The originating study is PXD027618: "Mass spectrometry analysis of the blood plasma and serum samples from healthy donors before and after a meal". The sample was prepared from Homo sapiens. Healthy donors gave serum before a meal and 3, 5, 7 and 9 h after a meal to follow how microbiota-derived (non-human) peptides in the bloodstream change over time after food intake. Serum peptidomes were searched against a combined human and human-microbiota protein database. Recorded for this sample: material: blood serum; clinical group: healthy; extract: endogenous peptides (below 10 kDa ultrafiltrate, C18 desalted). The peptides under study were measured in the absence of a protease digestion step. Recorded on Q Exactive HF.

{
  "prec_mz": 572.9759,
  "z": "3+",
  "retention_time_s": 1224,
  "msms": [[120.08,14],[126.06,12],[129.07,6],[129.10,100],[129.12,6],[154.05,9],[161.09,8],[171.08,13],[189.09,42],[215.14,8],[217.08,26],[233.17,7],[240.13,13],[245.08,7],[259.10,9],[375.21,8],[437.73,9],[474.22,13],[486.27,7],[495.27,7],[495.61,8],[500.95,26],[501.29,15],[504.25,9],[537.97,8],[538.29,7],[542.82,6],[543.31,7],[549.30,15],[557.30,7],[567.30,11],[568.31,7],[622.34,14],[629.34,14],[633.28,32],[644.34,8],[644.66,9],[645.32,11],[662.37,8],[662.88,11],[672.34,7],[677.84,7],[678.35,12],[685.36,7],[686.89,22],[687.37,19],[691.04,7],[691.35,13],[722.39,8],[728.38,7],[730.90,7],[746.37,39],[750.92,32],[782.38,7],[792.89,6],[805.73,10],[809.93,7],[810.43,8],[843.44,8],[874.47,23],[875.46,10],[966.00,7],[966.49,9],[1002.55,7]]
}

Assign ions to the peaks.
y3 +ERA	375.21
y4 +E	504.25
y5 +E	633.28
y6 +I	746.37
y7 +K	874.47
y7++	437.73
y8 +K	1002.55
y10++ +IQ	622.34
y11++ +E	686.89
y12++ +K	750.92
y12+++	500.95
b2 +SE	217.08
b4 +KE	474.22
b7 +IQK	843.44
b8++ +K	486.27
b9++ +I	542.82
y6-H2O	728.38
y9-NH3++	557.30
y11-NH3++	678.35
b11-H2O++	662.88
a2	189.09
precursor-NH3+++	567.30
int. EE	259.10
y12+++ iso1	501.29

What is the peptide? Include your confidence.
SEKEIQKKIEEERA
Match probability: 99%